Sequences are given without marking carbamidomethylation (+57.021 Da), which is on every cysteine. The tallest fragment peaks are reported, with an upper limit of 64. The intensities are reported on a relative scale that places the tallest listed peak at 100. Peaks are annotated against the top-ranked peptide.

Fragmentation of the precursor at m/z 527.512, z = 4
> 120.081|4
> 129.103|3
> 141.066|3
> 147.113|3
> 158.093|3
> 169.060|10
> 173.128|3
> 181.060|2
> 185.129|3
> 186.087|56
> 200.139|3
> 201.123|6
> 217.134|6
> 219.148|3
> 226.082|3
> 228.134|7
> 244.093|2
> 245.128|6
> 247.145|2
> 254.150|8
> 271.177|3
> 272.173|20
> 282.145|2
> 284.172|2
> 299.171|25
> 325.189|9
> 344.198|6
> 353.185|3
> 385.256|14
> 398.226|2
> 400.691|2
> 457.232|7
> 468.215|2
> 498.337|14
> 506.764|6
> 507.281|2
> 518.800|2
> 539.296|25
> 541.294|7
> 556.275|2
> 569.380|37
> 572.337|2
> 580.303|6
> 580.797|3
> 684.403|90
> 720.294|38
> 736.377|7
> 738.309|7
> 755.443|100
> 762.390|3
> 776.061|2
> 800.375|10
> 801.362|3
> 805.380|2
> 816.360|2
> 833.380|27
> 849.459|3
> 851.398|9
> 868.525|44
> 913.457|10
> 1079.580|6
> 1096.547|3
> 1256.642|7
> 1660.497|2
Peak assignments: 147.113 [y1]; 284.172 [y2]; 539.296 [y5]; 800.375 [y7]; 400.691 [y7²⁺]; 913.457 [y8]; 457.232 [y8²⁺]; 506.764 [y9²⁺]; 580.303 [y10²⁺]; 1256.642 [y11]; 244.093 [b2]; 738.309 [b6]; 851.398 [b7]; 129.103 [y1-H2O]; 736.377 [y7-CH4SO]; 849.459 [y8-CH4SO]; 226.082 [b2-H2O]; 468.215 [b4-H2O]; 720.294 [b6-H2O]; 833.380 [b7-H2O]; 344.198 [int PFV]; 120.081 [F immonium]
Best candidate: ENLEHDLPFVLNM(+15.99)PTGHK
Confidence in the match: 0.99
Molecular formula: C93H143N25O29S | Calculated mass: 2106.0204 Da | Intensity explained: 27% | Cleavages seen: 10 of 17 | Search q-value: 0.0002 | From protein: UBX domain-containing protein 6 isoform X1 (LOC113499144, A0A7E5W434) | Taxon: Trichoplusia ni

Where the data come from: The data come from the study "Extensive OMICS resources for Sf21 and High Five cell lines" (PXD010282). Organisms in this study: Spodoptera frugiperda and Trichoplusia ni. Experimental condition: strain: High Five; material: cells; extract: tryptic peptides, high pH reversed-phase prefractionated; method: MaxQuant Andromeda peak list, HCD FTMS. Proteolysis: trypsin. Multiply charged fragments may be listed at their singly charged m/z, since the data were charge-deconvoluted.